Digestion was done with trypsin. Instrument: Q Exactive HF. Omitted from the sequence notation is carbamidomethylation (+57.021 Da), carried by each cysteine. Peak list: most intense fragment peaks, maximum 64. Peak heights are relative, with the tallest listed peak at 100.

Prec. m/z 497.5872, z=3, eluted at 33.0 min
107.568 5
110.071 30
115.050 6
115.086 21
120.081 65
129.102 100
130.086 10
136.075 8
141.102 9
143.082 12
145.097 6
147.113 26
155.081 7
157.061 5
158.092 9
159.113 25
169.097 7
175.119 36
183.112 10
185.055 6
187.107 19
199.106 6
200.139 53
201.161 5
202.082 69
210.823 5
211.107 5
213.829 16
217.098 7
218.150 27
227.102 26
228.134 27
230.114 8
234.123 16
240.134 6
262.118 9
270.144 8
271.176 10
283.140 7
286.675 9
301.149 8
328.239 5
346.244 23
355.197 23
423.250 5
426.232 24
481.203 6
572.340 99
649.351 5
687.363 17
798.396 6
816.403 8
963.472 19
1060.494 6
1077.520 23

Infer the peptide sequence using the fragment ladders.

Neutral mass 1489.740 Da (precursor m/z 497.5872, 3+).

From a start of water plus a proton (19.018), the y ions read from the C-terminal end:
y1 147.113: +128.095 = K
y2 218.150: +71.037 = A
y3 346.244: +128.094 = K
y5 572.340: +226.096 = a gap that may be E + P (this step gives no order)
y6 687.363: +115.023 = D
y7 816.403: +129.040 = E
y8 963.472: +147.069 = F
y9 1077.520: +114.048 = N
How far from the last y ion to MH+? 413.23 = an unassigned stretch

Start at 1.007 (a proton) and follow the b series from the N-terminus:
b2 187.107: +186.100 = a gap that may be S + V (this step gives no order)
b3 301.149: +114.042 = N

Joining the ladders at b 301.149 and y 1077.520: 113.09 = L/I

Result: [186.100]NLNFED[226.096]KAK, incomplete where a mass is shown. Each L may be isoleucine.

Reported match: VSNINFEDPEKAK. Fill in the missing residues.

The gap of 186.100 is VS, calculated 186.100.
The gap of 226.096 is PE, calculated 226.095.
The whole peptide comes to 1489.741 Da, against 1489.740 measured.

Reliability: very high, 99%
Fragment matches: 129.102 = y1-18, 572.340 = y5, 120.081 = Imm-F, 200.139 = y2-18, 218.150 = y2, 147.113 = y1, 159.113 = a2, 426.232 = PEKA internal, 346.244 = y3, 1077.520 = y9, 355.197 = PEK internal, 187.107 = b2, 963.472 = y8, 687.363 = y6, 130.086 = y1-17, 286.675 = y5^2+, 816.403 = y7, 301.149 = b3, 283.140 = b3-18, 169.097 = b2-18, 798.396 = y7-18, 1060.494 = y9-17